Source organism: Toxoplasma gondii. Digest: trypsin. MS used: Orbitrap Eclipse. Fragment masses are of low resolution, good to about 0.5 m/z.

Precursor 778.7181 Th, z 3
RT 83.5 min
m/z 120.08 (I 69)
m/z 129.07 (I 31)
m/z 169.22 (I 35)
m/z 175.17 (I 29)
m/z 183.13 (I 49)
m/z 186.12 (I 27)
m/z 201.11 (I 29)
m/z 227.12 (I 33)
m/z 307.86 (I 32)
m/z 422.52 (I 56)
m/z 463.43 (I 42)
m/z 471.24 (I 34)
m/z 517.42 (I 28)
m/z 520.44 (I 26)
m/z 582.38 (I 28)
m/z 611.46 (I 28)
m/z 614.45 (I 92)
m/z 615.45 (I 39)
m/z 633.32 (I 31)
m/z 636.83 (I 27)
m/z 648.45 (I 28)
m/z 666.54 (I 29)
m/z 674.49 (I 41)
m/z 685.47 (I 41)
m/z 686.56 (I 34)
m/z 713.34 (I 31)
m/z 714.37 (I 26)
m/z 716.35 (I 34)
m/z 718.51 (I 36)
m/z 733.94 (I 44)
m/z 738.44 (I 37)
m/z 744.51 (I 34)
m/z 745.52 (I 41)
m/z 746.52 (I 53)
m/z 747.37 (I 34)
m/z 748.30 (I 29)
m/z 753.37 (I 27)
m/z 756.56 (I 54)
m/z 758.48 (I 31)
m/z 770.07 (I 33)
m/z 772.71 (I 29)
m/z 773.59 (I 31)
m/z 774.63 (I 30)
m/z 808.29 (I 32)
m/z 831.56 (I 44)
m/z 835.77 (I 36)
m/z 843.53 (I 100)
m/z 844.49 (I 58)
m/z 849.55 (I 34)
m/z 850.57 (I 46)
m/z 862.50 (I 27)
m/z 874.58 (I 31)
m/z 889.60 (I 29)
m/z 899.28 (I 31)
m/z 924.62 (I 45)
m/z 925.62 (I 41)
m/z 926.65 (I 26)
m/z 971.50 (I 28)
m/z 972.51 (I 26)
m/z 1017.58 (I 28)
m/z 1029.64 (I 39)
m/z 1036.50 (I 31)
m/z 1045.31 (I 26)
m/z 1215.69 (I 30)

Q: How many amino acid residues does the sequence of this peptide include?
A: Number of residues: 20.

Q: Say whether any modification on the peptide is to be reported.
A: No reportable modification.

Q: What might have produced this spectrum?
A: KFVAIDAPEEDFEPLLEEDK
Assignment confidence: 99%

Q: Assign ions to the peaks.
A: y4 (520.44) | y5 +L (633.32) | y6 +L (746.52) | y7 +P (843.53) | b6 (674.49) | b7 +A (745.52) | b11 (1215.69) | b9 or y17-H2O++ (971.50) | Imm-F (120.08) | y7 iso1 (844.49)

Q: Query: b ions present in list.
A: b6, b7 and b11.

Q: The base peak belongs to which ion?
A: The m/z 843.53 peak is y7, meaning the last 7 residues (PLLEEDK), charge 1+.